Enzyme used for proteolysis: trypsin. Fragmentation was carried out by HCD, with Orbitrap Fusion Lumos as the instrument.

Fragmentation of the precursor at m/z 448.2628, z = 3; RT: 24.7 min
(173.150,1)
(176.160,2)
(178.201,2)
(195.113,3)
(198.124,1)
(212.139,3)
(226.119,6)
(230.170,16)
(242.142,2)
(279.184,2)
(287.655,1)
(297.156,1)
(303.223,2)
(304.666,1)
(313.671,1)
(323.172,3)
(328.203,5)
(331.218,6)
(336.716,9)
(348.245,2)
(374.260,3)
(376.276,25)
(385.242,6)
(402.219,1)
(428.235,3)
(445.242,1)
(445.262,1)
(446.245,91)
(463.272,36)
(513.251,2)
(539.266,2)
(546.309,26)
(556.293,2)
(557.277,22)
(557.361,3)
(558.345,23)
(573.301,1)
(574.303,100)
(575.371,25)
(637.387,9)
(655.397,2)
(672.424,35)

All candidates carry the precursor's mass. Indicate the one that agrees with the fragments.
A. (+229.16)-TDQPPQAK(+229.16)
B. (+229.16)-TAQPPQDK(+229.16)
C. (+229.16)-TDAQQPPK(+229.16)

Option A: (+229.16)-TDQPPQAK(+229.16). Compare the matched b and y ions: 8 for A, 2 for B and 3 for C.

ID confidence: very high
Marked peaks: 376.276: y1 +K(+229.16); 575.371: y3 +QA; 672.424: y4 +P; 336.716: y4(2+); 385.242: y5(2+) +P; 331.218: b1 +(+229.16)-T; 446.245: b2 +D; 574.303: b3 +Q; 557.361: y3-18; 558.345: y3-17; 655.397: y4-17; 328.203: y4-17(2+); 428.235: b2-18; 556.293: b3-18; 557.277: b3-17; 303.223: a1; 546.309: a3; 195.113: int(PP); 198.124: int(QP-28); 226.119: int(QP); 297.156: int(PQA); 323.172: int(QPP); 230.170: whole tag